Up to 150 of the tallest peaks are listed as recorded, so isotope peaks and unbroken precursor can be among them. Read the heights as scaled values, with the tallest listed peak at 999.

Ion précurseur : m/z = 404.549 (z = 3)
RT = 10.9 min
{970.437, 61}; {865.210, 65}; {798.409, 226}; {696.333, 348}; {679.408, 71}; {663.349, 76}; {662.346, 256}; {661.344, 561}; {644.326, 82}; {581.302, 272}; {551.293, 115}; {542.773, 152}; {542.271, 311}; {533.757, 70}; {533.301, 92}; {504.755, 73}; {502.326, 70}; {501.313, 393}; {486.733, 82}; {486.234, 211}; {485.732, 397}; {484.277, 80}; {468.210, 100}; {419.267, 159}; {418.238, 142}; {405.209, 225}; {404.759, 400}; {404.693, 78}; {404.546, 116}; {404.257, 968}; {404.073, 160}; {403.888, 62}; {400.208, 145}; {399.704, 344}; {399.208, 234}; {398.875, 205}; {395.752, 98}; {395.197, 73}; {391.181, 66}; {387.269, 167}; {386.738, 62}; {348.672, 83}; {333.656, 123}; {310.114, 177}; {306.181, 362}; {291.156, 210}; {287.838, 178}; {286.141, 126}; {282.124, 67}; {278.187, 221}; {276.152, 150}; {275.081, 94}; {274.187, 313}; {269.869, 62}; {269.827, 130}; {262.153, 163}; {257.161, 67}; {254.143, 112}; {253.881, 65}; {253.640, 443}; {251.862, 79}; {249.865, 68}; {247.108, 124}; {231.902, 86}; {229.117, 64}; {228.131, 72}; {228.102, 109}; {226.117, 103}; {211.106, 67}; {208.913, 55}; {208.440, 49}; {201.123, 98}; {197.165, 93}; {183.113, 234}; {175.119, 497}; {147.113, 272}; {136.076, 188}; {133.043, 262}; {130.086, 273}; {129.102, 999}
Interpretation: KLD[Carbamidomethyl]HC[Carbamidomethyl]NIVR
Probability: 90%
PTMs: carbamidomethylation on D3 and carbamidomethylation on C5 | Explained intensity: 36% | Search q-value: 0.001 | Measured neutral mass: 1210.625 Da | Order not shown by the fragments: none
Ions assigned:
175.119 y1
274.187 y2
387.269 y3
501.313 y4
661.344 y5
798.409 y6
399.704 y6^2
485.732 y7^2
542.271 y8^2
551.293 b4
276.152 b4^2
257.161 y2-NH3
533.757 y8-NH3^2
398.875 parent-NH3^3
404.546 parent^3
133.043 C(cam) immonium
399.208 parent-NH3^3 isotope
400.208 y6^2 isotope
486.234 y7^2 isotope
486.733 y7^2 2nd isotope
542.773 y8^2 isotope
662.346 y5 isotope
663.349 y5 2nd isotope

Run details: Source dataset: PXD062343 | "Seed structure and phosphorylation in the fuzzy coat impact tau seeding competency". Organism(s): Homo sapiens. Sample conditions: treatment: GSK3 beta kinase. Proteins were digested with trypsin. For these measurements the instrument was Orbitrap Exploris 480 and fragmentation was done by HCD.